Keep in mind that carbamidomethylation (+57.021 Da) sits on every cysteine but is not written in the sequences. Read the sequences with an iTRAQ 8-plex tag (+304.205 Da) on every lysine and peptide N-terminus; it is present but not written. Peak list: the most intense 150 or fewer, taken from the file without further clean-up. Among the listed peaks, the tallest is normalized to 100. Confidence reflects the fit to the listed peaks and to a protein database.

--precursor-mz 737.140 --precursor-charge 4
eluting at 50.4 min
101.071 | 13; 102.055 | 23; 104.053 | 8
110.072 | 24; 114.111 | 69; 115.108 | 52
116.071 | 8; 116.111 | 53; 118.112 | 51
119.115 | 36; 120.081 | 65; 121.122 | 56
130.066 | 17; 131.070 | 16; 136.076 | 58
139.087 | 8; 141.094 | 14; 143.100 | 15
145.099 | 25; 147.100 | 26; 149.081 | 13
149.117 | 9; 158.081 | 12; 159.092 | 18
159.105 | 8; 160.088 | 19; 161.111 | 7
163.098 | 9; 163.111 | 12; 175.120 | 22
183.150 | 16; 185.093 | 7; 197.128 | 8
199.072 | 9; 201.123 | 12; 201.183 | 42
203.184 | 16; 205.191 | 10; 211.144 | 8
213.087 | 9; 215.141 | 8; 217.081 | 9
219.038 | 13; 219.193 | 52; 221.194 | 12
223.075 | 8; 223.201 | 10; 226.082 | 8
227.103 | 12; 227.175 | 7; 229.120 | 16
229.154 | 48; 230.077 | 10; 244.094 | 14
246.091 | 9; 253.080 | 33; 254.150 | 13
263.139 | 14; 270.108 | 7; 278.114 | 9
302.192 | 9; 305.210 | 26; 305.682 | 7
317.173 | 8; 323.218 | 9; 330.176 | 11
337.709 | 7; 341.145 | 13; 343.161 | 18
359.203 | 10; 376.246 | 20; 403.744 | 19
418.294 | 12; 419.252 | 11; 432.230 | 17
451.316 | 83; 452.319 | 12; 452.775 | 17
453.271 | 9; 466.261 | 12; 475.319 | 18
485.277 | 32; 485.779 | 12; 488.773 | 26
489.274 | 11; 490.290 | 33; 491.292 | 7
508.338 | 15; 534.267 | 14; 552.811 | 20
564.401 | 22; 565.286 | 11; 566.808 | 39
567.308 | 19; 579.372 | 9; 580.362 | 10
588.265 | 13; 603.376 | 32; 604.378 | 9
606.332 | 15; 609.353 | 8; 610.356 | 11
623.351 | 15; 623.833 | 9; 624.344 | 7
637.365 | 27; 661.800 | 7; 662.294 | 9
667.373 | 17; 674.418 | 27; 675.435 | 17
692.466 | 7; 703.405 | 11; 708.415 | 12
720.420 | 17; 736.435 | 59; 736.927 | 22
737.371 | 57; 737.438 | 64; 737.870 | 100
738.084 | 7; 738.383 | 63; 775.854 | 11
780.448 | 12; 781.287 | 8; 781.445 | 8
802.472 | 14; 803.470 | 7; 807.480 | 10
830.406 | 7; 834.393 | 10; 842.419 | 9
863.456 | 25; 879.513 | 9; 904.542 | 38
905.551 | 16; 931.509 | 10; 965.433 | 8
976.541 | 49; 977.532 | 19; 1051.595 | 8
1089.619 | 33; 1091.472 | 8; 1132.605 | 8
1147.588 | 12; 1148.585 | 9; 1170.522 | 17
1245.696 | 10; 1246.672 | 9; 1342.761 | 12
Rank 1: NALAQESEVELYNEFPDQIK
P(correct): 0.99
Formula: C117[13C]14H205N31[15N]2O43
Calculated mass: 2944.5279 Da
Matched intensity: 30%
Bonds covered: 14 of 19
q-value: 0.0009
Precursor neutral mass: 2944.531 Da
Assigned peaks: imm Q = 101.071, imm E = 102.055, reporter = 114.111, reporter = 115.108, reporter = 116.111, reporter = 118.112, reporter = 119.115, reporter = 121.122, imm Y = 136.076, tag ion = 305.210, int PDQ = 341.145, b1 = 419.252, y1 = 451.316, y1 iso1 = 452.319, y5(2+) = 452.775, b2 = 490.290, b2 iso1 = 491.292, y2 = 564.401, b3 = 603.376, b3 iso1 = 604.378, b4 = 674.418, y3-17 = 675.435, y3 = 692.466, b5 = 802.472, b5 iso1 = 803.470, y4 = 807.480, y5 = 904.542, y5 iso1 = 905.551, b6 = 931.509, y6 = 1051.595, b8 = 1147.588, b8 iso1 = 1148.585, b9 = 1246.672

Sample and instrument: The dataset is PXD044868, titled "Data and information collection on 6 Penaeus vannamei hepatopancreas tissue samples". This sample is of Penaeus vannamei origin. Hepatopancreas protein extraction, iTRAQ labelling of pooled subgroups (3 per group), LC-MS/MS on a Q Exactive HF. The sample: material: hepatopancreas; treatment: white spot syndrome virus infection; time: 12 h post infection. Cleavage enzyme: trypsin. The peptides were measured on Q Exactive HF.